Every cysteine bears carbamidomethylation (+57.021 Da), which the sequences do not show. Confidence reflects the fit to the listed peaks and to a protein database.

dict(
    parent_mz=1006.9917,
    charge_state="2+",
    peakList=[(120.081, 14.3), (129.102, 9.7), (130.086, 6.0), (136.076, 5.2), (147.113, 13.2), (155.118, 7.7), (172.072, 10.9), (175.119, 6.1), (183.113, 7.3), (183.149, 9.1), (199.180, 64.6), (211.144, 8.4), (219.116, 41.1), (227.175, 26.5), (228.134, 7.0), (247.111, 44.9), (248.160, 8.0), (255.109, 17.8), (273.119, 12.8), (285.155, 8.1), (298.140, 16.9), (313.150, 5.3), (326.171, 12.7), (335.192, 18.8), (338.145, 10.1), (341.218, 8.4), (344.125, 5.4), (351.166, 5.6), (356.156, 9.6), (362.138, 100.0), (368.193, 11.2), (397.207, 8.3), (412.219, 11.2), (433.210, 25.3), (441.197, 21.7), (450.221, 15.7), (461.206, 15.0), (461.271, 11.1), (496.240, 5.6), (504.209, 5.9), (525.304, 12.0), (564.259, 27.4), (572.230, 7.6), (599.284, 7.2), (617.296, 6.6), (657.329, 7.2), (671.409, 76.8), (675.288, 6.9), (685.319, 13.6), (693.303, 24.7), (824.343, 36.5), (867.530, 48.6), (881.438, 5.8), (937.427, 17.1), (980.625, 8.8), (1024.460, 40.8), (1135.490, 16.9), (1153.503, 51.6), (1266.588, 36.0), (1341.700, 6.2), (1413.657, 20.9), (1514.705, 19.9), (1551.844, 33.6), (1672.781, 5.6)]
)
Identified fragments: 147.113 = y1 +K, 248.160 = y2 +T, 335.192 = y3 +S, 450.221 = y4 +D, 564.259 = y5 +N, 693.303 = y6 +E, 824.343 = y7 +M, 937.427 = y8 +L, 1024.460 = y9 +S, 1153.503 = y10 +E, 1266.588 = y11 +I, 1413.657 = y12 +F, 1514.705 = y13 +T, 1672.781 = y15 +GT, 227.175 = b2 +LI, 341.218 = b3 +N, 129.102 = y1-H2O, 130.086 = y1-NH3, 675.288 = y6-H2O, 1135.490 = y10-H2O, 199.180 = a2, 172.072 = NG internal, 228.134 = IN internal, 255.109 = NGT-H2O internal, 273.119 = NGT internal, 285.155 = ING internal, 461.206 = ESLM internal, 120.081 = imm(F)
Proposed peptides: {"LINGTTFIESLMENDSTK": 0.99}
Intensity explained: 47%
Cleavages seen: 15 of 17
Stretches of unproven order: G4-T5

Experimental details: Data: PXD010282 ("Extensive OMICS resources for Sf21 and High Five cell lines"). Species in the dataset: Spodoptera frugiperda and Trichoplusia ni. The peptides result from digestion with trypsin. Peaks come from MaxQuant's processed lists, in which most multiply charged fragments are given as 1+.